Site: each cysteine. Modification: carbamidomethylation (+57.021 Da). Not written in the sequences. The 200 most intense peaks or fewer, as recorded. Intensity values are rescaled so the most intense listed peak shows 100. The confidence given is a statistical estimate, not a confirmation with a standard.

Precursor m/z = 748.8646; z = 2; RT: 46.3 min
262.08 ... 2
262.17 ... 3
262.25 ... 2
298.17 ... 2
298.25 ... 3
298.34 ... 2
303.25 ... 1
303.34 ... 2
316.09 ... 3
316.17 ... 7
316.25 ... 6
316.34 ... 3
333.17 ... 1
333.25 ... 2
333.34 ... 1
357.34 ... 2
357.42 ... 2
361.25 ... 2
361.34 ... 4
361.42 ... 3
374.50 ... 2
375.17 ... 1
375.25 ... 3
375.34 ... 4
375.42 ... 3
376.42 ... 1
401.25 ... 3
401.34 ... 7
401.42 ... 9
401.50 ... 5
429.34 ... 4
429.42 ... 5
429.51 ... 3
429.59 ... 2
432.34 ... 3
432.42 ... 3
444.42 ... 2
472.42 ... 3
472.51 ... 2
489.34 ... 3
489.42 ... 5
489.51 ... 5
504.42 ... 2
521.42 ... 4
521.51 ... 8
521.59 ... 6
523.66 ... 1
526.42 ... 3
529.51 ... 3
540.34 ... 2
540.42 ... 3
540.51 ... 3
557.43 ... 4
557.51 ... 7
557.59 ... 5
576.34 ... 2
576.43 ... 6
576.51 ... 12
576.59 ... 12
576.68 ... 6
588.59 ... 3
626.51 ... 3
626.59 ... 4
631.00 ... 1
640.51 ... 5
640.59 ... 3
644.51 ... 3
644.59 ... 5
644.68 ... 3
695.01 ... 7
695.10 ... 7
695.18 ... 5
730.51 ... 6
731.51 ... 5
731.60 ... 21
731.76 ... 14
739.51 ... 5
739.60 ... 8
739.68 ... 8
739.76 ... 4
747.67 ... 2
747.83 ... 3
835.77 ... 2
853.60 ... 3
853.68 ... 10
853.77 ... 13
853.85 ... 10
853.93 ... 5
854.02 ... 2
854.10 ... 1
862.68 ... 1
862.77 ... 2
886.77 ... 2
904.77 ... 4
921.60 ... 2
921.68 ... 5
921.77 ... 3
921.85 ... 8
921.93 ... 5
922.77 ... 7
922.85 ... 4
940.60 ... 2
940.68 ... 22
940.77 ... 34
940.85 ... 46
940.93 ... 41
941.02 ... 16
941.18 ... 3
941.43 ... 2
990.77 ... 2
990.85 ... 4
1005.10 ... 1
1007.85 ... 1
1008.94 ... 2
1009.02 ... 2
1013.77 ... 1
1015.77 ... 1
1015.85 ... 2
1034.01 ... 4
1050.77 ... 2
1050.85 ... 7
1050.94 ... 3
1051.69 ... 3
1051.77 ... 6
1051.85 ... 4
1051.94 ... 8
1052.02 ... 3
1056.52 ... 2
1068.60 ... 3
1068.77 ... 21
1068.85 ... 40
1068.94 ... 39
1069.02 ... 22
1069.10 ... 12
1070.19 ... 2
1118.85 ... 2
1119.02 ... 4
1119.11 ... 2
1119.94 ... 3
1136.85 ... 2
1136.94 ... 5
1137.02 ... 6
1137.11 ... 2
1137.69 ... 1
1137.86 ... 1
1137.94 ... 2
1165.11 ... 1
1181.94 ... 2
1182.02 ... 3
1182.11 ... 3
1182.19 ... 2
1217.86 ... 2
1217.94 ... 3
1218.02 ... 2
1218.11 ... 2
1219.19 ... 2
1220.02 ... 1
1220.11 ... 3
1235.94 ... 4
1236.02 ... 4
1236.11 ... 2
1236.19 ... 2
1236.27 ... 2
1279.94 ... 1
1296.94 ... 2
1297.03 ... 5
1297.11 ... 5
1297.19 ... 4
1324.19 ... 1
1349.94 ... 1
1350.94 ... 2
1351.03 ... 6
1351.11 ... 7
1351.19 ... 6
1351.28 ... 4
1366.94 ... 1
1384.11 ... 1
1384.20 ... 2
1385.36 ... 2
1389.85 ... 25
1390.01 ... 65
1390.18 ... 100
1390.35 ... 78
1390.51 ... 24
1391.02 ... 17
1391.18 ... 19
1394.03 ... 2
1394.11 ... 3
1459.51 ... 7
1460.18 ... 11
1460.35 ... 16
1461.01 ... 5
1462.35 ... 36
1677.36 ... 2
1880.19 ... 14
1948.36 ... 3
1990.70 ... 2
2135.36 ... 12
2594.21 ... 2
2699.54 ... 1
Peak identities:
m/z 489.51: y4
m/z 576.51: y5
m/z 739.60: y6
m/z 853.77: y7
m/z 940.85: y8
m/z 1068.85: y9
m/z 1182.02: y10
m/z 1297.03: y11
m/z 316.34: b3
m/z 429.42: b4
m/z 557.51: b5
m/z 644.59: b6
m/z 921.85: b8
m/z 1008.94: b9
m/z 1136.94: b10
m/z 1236.02: b11
m/z 1351.11: b12
m/z 472.51: y4-NH3
m/z 1050.85: y9-H2O
m/z 540.51: b5-NH3
m/z 626.59: b6-H2O
m/z 904.77: b8-NH3
m/z 990.85: b9-H2O
m/z 1217.94: b11-H2O
m/z 401.42: a4
Best match: ISDIQSNYSQVDK
Conf.: probable
Formula: C63H101N17O25
Calculated mass: 1495.7155 Da
Mass error: -0.5 ppm
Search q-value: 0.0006
Protein: Prolipoprotein (TS59_0547, A0AAE2JTH7)
Precursor neutral mass: 1495.715 Da
Termini: one end was not made by the enzyme
Order not fixed by the main ion series: I1-S2

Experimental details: The study's record names Mycoplasmoides genitalium G37 and Mycoplasma mycoides subsp. capri str. GM12. Stationary-phase cells grown in SP4 with maltose, PBS-washed, osmotically lysed, membranes pelleted at 36,000 x g; Rapigest, reduction/alkylation, trypsin/Lys-C digest, C18 cleanup; nanoLC C18 on Orbitrap Velos Pro, top-18 CID DDA. Sample details: strain: JCVI-Syn3A; material: membrane-enriched cell fraction; genotype: synthetic minimal genome; medium: SP4 medium with 3 mg/mL maltose; time: stationary phase; extract: trypsin/Lys-C digest, C18 cleanup. The proteins underwent trypsin digestion. The data come from LTQ Orbitrap Velos Pro. Low-resolution MS/MS; allow 0.5 m/z on fragment masses.